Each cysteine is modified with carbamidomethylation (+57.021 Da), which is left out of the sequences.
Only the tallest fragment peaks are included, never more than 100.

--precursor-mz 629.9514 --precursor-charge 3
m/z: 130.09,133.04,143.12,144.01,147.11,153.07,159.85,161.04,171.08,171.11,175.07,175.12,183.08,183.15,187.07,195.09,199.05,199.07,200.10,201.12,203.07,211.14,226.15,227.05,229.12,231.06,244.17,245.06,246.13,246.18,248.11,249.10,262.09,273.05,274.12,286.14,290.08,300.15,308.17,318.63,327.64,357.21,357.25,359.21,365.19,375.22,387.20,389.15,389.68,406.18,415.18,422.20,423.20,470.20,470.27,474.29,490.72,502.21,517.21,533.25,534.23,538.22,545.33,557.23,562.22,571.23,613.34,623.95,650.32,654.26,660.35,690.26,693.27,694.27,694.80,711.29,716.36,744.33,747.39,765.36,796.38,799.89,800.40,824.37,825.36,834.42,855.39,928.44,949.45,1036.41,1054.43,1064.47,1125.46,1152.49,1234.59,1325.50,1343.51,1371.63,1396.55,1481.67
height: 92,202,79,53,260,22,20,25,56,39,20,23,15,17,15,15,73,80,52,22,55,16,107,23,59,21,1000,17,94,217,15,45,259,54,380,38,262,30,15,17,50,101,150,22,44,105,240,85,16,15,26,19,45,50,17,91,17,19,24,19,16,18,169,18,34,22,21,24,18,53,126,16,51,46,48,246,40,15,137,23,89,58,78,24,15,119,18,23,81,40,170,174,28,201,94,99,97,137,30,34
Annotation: {"y1 +K": 147.11, "y2 +V": 246.18, "y3 +E": 375.22, "y4 +V": 474.29, "y5 +A": 545.33, "y6 +D": 660.35, "y7 +S": 747.39, "y8 +S": 834.42, "y9 +D": 949.45, "y10 +D": 1064.47, "y12 +GI": 1234.59, "y13 +H": 1371.63, "y15^2 +VQ": 799.89, "b2 +CE": 290.08, "b3 +V": 389.15, "b4 +Q": 517.21, "b5 +H": 654.26, "b5^2": 327.64, "b6 +G": 711.29, "b7 +I": 824.37, "b8^2 +D": 470.20, "b9 +D": 1054.43, "b10^2 +S": 571.23, "b12 +SD": 1343.51, "y1-NH3": 130.09, "y3-H2O": 357.21, "y7-H2O^2": 365.19, "y14-H2O": 1481.67, "y16-H2O^2": 855.39, "b5-H2O^2": 318.63, "b6-H2O": 693.27, "b6-NH3": 694.27, "b9-H2O": 1036.41, "b10-H2O^2": 562.22, "b12-H2O": 1325.50, "b13-H2O": 1396.55, "a1": 133.04, "a2": 262.09, "a7": 796.38, "precursor-H2O^3": 623.95, "int GI-CO": 143.12, "int GI": 171.11, "int SS": 175.07, "int DA": 187.07, "int HG": 195.09, "int EV-CO": 201.12, "int DS": 203.07, "int EV": 229.12, "int DD": 231.06, "int GID": 286.14, "int AVE": 300.15, "int HGI": 308.17, "int DAVE": 415.18, "int HGID": 423.20, "y15^2+i": 800.40}
Proposed sequence: CEVQHGIDDSSDAVEVK
P(correct): 0.99
Modified residues: only the fixed ones
Chemical formula: C76H122N22O32S
Precursor mass error: +0.4 ppm
Intensity explained: 59%
Bonds covered: 15 of 16
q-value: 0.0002
From protein: Brevican core protein (BCAN, Q96GW7)
Location: 137-153
Stretches of unproven order: C1-E2

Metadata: The material is from Homo sapiens. The sample: material: cerebrospinal fluid. The peptides come from proteins digested with trypsin. Which instrument? Q Exactive. These are deconvoluted peaks, so an ion of higher charge, the precursor included, can appear at its 1+ m/z.